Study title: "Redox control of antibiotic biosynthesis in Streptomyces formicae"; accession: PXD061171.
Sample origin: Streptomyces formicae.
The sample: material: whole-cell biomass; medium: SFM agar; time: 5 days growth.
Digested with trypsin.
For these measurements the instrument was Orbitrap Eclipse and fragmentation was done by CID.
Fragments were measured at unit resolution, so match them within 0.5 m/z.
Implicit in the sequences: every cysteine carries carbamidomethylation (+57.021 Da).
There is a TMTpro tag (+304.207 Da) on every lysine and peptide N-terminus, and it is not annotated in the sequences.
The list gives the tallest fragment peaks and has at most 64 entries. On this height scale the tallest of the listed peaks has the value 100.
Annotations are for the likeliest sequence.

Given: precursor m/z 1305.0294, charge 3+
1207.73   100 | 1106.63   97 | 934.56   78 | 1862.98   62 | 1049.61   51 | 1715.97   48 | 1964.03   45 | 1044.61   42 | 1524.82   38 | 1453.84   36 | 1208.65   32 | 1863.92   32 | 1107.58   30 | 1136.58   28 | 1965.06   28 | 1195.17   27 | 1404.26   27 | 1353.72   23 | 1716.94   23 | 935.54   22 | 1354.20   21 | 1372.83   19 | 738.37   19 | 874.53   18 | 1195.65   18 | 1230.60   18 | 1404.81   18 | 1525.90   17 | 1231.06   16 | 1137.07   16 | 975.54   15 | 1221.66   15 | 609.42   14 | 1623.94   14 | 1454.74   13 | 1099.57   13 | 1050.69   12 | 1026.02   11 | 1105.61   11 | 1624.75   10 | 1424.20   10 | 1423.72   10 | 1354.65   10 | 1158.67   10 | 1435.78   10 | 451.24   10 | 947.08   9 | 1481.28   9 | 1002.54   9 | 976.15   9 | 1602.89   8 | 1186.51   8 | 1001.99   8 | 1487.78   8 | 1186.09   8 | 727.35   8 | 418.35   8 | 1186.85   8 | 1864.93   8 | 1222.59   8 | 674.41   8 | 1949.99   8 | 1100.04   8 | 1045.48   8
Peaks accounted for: 451.24 (y1 +K), 609.42 (y3 +SA), 738.37 (y4 +E), 934.56 (y6 +PV), 1049.61 (y7 +D), 1106.63 (y8 +G), 1207.73 (y9 +T), 1453.84 (y11 +FV), 727.35 (y11(2+)), 1524.82 (y12 +A), 1623.94 (y13 +V), 947.08 (y16(2+) +PTA), 1949.99 (y17 +G), 975.54 (y17(2+)), 1026.02 (y18(2+) +T), 1099.57 (y19(2+) +F), 418.35 (b1 +I), 674.41 (b4 +AAN), 874.53 (b6 +EA), 1044.61 (b8 +GI), 1158.67 (b9 +N), 1372.83 (b11 +TL), 1487.78 (b12 +D), 1602.89 (b13 +D), 1715.97 (b14 +L), 1862.98 (b15 +F), 1964.03 (b16 +T), 1195.17 (b21(2+)), 1230.60 (b22(2+) +A), 1353.72 (b24(2+) +FV), 1404.26 (b25(2+) +T), 1001.99 (b17-H2O(2+)), 1136.58 (b20-H2O(2+)), 1186.09 (b21-H2O(2+)), 1221.66 (b22-H2O(2+)), 1423.72 (b26-H2O(2+)), 1481.28 (b27-H2O(2+)), 935.54 (y6+i), 1045.48 (b8+i), 1050.69 (y7+i), 1107.58 (y8+i), 1208.65 (y9+i), 1454.74 (y11+i), 1525.90 (y12+i), 1624.75 (y13+i), 1716.94 (b14+i), 1863.92 (b15+i), 1965.06 (b16+i)
Best match: IAANEAGINTLDDLFTGPTAVAFVTGDPVESAK
Confidence in the match: 0.99
Modified residues: only the fixed ones
Formula: C162[13C]14H280N38[15N]4O57
Theoretical neutral mass: 3912.0654 Da
Bonds covered: 22 of 32
Protein's organism: Streptomyces formicae
Order not shown by the fragments: A2-N4, E5-A6, G7-I8, T10-L11, P18-A20, F23-V24, P28-V29, S31-A32